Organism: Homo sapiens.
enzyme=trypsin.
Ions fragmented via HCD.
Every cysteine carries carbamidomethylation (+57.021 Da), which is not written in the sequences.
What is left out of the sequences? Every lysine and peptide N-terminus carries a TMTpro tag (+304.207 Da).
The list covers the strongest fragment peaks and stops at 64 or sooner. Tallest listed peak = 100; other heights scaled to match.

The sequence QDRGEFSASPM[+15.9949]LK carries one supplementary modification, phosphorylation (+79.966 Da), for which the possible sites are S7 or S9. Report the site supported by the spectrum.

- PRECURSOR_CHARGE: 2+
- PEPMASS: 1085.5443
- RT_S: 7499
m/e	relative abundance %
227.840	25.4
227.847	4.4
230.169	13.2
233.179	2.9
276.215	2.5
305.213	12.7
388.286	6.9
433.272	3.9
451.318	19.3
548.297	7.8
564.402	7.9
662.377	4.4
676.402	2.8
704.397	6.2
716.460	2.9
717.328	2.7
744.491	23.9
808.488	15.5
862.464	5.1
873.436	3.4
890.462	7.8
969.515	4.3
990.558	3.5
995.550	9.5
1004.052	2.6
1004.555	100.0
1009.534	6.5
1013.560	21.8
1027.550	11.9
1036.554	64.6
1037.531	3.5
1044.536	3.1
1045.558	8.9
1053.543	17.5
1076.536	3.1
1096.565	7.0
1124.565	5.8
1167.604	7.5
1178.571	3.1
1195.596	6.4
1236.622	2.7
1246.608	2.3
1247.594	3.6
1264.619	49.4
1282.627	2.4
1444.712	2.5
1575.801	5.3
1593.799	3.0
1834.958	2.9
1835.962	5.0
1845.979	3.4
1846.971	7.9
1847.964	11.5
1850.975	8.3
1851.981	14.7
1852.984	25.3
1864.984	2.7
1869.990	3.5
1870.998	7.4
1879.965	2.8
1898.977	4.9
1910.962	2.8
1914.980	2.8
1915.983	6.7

Site = S9; peptide = QDRGEFSAS[+79.9663]PM[+15.9949]LK. The modification must be on S9, not on S7, to fit b7 at 1124.565 and b8 at 1195.596.

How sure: 0.99
Identified fragments:
m/z 305.213: whole tag
m/z 433.272: b1
m/z 451.318: y1
m/z 548.297: b2
m/z 564.402: y2
m/z 676.402: a3
m/z 704.397: b3
m/z 744.491: y4-CH4SO
m/z 808.488: y4
m/z 862.464: a5
m/z 873.436: b5-NH3
m/z 890.462: b5
m/z 1009.534: a6
m/z 1036.554: precursor-H3PO4^2+
m/z 1037.531: b6
m/z 1053.543: precursor-CH4SO^2+
m/z 1076.536: precursor-H2O^2+
m/z 1096.565: a7
m/z 1124.565: b7
m/z 1167.604: a8
m/z 1178.571: b8-NH3
m/z 1195.596: b8
m/z 1264.619: b9-H3PO4